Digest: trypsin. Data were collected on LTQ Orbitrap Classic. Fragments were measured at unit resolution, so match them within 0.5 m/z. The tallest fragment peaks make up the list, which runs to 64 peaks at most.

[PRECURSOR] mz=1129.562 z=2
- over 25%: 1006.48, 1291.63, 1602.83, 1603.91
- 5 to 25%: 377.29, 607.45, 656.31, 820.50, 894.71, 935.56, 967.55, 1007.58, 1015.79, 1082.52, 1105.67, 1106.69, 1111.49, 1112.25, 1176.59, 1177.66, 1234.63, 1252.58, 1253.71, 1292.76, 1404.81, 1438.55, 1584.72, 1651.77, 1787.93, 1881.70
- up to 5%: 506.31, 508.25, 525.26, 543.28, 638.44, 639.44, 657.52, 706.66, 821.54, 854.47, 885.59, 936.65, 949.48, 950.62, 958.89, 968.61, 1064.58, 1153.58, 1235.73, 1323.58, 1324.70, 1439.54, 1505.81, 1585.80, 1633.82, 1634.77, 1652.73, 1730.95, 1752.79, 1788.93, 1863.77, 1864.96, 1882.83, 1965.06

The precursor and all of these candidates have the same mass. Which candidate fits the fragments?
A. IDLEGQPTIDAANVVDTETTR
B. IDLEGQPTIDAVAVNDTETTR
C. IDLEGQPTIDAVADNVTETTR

Option C. b and y ions with a match: 23 for A, 26 for B and 29 for C.

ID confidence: 0.99
Fragment ions: {"377.29": "y3", "506.31": "y4", "607.45": "y5", "820.50": "y7", "935.56": "y8", "1006.48": "y9", "1105.67": "y10", "1176.59": "y11", "1291.63": "y12", "1404.81": "y13", "1505.81": "y14", "1602.83": "y15", "1730.95": "y16", "1787.93": "y17", "894.71": "y17 2+", "958.89": "y18 2+", "1015.79": "y19 2+", "656.31": "b6", "854.47": "b8", "967.55": "b9", "1082.52": "b10", "1153.58": "b11", "1252.58": "b12", "1323.58": "b13", "1651.77": "b16", "1752.79": "b17", "1584.72": "y15-H2O", "638.44": "b6-H2O", "639.44": "b6-NH3", "949.48": "b9-H2O", "1064.58": "b10-H2O", "1234.63": "b12-H2O", "1633.82": "b16-H2O", "1634.77": "b16-NH3", "1965.06": "b19-H2O", "821.54": "y7 isotope", "936.65": "y8 isotope", "968.61": "b9 isotope", "1007.58": "y9 isotope", "1106.69": "y10 isotope", "1177.66": "y11 isotope", "1253.71": "b12 isotope", "1292.76": "y12 isotope", "1324.70": "b13 isotope", "1603.91": "y15 isotope", "1652.73": "b16 isotope", "1788.93": "y17 isotope"}